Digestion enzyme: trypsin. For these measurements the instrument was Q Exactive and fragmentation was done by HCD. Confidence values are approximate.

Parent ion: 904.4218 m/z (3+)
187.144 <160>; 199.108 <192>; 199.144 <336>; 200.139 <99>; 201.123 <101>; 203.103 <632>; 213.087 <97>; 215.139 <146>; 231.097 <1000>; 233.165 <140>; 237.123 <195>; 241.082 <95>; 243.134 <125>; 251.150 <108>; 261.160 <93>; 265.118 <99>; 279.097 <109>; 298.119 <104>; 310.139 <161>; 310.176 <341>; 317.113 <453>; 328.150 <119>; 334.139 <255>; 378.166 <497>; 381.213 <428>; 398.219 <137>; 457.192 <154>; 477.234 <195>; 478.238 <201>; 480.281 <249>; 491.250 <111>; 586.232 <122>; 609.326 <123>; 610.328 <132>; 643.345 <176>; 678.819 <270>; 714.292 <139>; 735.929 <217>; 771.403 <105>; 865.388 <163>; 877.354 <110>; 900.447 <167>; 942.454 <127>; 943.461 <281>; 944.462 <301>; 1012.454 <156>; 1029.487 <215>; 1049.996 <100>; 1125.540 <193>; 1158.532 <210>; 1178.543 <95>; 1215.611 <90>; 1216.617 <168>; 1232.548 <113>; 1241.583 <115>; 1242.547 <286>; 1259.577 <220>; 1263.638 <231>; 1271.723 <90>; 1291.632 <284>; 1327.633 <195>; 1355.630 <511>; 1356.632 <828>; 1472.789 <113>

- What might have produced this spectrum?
  TEFLFM(+15.99)DRDALPTEEEQYVAYK
Confidence: almost certain

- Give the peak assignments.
    199.108 internal-PT
  203.103 a2+
  213.087 b2-H2O+
  231.097 b2+
  233.165 internal-FL-CO
  261.160 internal-FL
  310.139 internal-PTE-H2O
  310.176 y2+
  328.150 internal-PTE
  378.166 b3+
  381.213 y3+
  457.192 internal-PTEE
  480.281 y4+
  491.250 b4+
  586.232 internal-PTEEE
  643.345 y5+
  678.819 y11++
  714.292 internal-PTEEEQ
  771.403 y6+
  900.447 y7+
  1012.454 y8-NH3+
  1029.487 y8+
  1158.532 y9+
  1178.543 b10-CH4SO+
  1242.547 b10+
  1259.577 y10+
  1291.632 b11-CH4SO+
  1327.633 a11+
  1355.630 b11+
  1356.632 y11+

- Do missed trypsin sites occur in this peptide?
  The number of missed sites is 1: after R8.

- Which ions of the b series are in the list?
  b2, b3, b4, b10 and b11.

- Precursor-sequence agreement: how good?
  Compared with the calculated m/z (904.4230), the error amounts to -1.4 ppm.

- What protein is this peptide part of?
  Phosphoenolpyruvate-protein phosphotransferase (ptsI, B6EJR1), residues 297 to 318.